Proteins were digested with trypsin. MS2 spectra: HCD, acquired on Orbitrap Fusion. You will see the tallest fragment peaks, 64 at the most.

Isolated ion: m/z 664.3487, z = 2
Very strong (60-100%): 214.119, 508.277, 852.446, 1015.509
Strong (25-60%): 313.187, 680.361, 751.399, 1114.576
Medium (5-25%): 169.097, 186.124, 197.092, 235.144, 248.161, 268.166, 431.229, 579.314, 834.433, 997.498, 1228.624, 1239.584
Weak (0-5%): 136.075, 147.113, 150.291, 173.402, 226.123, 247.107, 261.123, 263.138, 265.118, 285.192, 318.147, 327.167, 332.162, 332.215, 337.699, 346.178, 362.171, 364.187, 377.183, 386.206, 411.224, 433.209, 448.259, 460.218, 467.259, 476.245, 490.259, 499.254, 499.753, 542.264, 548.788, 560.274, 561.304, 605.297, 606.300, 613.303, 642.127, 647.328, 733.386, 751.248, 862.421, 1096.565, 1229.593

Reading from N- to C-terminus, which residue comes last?
K, lysine.

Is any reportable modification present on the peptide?
No, nothing to report.

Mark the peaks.
y1 = 147.113, y2 = 248.161, y3 = 411.224, y4 = 508.277, y5 = 579.314, y6 = 680.361, y7 = 751.399, y8 = 852.446, y9 = 1015.509, y10 = 1114.576, y11 = 1228.624, b2 = 214.119, b3 = 313.187, y5-H2O = 561.304, y7-H2O = 733.386, y8-H2O = 834.433, y9-H2O = 997.498, y9-H2O^2 = 499.254, y10-H2O = 1096.565, y10-H2O^2 = 548.788, y11-NH3^2 = 606.300, b2-NH3 = 197.092, b5-NH3 = 560.274, a2 = 186.124, a3 = 285.192, internal AP = 169.097, internal VY-CO = 235.144, internal YT-H2O = 247.107, internal PY = 261.123, internal VY = 263.138, internal YT = 265.118, internal APY = 332.162, internal VYT-H2O = 346.178, internal PYT = 362.171, internal VYT = 364.187, internal NVY = 377.183, internal TAPY = 433.209, Imm-Y = 136.075

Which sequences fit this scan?
VNVYTATAPYTK
Est. probability: 0.99
Also possible: none in contention

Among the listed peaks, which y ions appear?
y1, y2, y3, y4, y5, y6, y7, y8, y9, y10 and y11.

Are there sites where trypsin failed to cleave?
Zero missed sites.